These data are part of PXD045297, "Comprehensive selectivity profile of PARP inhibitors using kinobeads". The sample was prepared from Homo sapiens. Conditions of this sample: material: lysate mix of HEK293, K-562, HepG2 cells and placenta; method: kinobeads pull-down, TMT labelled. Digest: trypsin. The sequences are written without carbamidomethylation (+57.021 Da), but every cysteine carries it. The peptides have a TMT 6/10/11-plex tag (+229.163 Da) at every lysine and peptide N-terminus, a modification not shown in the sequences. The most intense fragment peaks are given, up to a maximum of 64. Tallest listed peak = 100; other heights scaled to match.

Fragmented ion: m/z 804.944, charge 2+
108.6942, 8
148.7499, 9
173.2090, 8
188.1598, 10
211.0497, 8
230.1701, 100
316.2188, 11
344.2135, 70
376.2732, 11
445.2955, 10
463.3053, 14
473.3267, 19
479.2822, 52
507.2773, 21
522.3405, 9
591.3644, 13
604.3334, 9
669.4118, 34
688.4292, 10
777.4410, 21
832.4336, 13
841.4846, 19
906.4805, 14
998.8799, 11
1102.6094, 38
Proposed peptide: NYPVEWQSK
Certainty: 99%
Runners-up: none found
Elemental formula: C69[13C]8H115N15[15N]2O20
Calculated monoisotopic mass: 1607.8713 Da
Cleavages seen: 8 of 8
Species: Homo sapiens
Measured neutral mass: 1607.873 Da
Specificity: one end was not made by the enzyme
Fragment annotation: 230.1701 -> intact tag | 316.2188 -> a1 | 344.2135 -> b1 | 376.2732 -> y1 | 445.2955 -> y2-18 | 463.3053 -> y2 | 479.2822 -> a2 | 507.2773 -> b2 | 591.3644 -> y3 | 604.3334 -> b3 | 777.4410 -> y4 | 832.4336 -> b5 | 906.4805 -> y5 | 1102.6094 -> y7